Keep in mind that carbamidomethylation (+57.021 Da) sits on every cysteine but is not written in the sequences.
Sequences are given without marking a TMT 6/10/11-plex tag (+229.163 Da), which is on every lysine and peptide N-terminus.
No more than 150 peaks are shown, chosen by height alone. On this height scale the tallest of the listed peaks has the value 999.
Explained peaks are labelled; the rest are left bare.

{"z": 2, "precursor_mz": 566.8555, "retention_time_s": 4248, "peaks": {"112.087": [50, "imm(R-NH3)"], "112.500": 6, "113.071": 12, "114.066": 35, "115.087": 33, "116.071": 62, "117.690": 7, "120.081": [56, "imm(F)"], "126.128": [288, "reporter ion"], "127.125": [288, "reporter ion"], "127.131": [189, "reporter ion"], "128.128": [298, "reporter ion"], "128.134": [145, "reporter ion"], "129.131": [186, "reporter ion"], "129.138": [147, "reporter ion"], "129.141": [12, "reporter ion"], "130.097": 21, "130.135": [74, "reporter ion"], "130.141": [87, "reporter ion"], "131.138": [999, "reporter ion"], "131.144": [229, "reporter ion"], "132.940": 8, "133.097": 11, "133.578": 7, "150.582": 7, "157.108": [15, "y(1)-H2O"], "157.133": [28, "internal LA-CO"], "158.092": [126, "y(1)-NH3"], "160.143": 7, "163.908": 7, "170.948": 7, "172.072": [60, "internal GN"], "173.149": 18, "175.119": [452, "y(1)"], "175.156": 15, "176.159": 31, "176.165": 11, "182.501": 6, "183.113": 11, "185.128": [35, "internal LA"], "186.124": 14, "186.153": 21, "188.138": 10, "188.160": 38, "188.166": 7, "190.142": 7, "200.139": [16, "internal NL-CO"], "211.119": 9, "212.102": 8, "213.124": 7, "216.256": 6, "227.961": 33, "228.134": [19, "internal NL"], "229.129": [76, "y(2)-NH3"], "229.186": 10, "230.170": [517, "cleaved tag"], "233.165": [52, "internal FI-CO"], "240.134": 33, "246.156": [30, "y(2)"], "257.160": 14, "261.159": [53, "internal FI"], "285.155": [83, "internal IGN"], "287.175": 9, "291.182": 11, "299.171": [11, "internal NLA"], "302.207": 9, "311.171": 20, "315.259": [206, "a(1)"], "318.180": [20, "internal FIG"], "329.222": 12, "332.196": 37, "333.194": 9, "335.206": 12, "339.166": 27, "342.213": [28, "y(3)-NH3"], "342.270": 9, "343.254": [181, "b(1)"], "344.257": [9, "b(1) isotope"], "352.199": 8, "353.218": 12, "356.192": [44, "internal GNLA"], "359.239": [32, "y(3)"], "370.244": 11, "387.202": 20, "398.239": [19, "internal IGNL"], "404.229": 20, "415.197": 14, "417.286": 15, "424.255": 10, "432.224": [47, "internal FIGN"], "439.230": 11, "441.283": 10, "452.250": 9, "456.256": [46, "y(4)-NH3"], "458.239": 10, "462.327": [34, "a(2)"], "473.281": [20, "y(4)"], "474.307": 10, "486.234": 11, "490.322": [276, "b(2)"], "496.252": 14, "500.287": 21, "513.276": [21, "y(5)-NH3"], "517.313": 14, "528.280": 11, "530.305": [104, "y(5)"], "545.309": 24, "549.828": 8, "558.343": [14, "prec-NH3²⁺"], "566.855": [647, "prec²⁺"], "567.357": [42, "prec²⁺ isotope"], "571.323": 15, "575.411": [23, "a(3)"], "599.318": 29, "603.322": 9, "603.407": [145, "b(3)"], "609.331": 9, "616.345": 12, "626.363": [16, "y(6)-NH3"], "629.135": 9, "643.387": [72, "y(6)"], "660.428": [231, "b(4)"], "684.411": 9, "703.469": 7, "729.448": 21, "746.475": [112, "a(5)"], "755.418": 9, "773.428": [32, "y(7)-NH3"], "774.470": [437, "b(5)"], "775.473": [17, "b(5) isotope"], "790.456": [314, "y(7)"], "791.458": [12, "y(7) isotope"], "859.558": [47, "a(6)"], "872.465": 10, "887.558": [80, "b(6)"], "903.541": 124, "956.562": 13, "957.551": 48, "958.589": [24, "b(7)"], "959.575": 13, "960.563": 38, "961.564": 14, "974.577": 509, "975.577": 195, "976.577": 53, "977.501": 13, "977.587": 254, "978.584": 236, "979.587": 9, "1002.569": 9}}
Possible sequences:
1) IFIGNLAR, 99%
PTMs: only the fixed ones
Chemical formula: C50[13C]4H90N13[15N]O12
Precursor error: -0.2 ppm
Backbone bonds with an ion: 7 of 7
From protein: Tiggrin (Tig, Q9VMD9)
Protein positions: 1797-1804
Protein's organism: Drosophila melanogaster
Order taken from the database: none

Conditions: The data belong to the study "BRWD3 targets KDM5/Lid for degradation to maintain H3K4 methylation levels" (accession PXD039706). The sample is from Drosophila melanogaster. Experimental condition: material: embryos; time: 18-24 h after egg laying; extract: anti-HA immunoprecipitation; mixed conditions: BRWD3-HA IP and Oregon-R control IP, 3 replicates each. The proteins had been digested by trypsin. MS2 spectra: HCD, acquired on Orbitrap Fusion.